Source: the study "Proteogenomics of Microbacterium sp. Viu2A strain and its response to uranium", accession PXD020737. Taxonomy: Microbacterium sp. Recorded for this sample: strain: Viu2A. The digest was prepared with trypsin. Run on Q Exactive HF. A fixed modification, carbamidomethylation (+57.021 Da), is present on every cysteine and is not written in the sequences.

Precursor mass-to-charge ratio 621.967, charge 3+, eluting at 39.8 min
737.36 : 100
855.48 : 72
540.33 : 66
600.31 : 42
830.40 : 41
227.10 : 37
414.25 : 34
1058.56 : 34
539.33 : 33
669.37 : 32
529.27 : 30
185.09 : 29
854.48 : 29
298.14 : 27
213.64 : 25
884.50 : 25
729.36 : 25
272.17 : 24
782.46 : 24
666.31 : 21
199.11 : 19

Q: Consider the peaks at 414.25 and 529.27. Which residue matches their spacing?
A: The spacing comes out at 115.02. That corresponds to aspartate (D), residue mass 115.03.

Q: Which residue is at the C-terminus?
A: Arginine, written R.

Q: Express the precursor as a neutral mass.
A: (m/z − 1.00728) × 3 = 1862.879 Da.

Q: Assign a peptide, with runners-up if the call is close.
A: HDQLTAAPEATEADAAPR [99%]

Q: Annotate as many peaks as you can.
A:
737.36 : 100 b7
855.48 : 72 ?
540.33 : 66 ?
600.31 : 42 y6
830.40 : 41 y8
227.10 : 37 int PE
414.25 : 34 y4
1058.56 : 34 ?
539.33 : 33 ?
669.37 : 32 ?
529.27 : 30 y5
185.09 : 29 ?
854.48 : 29 ?
298.14 : 27 b5²⁺
213.64 : 25 ?
884.50 : 25 ?
729.36 : 25 y7
272.17 : 24 y2
782.46 : 24 ?
666.31 : 21 b6
199.11 : 19 int PE-CO

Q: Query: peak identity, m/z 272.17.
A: The peak at m/z 272.17 belongs to y2, i.e. the last 2 residues (PR), charge 1+.

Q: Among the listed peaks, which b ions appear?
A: b5, b6 and b7.

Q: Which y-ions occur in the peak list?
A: y2, y4, y5, y6, y7 and y8.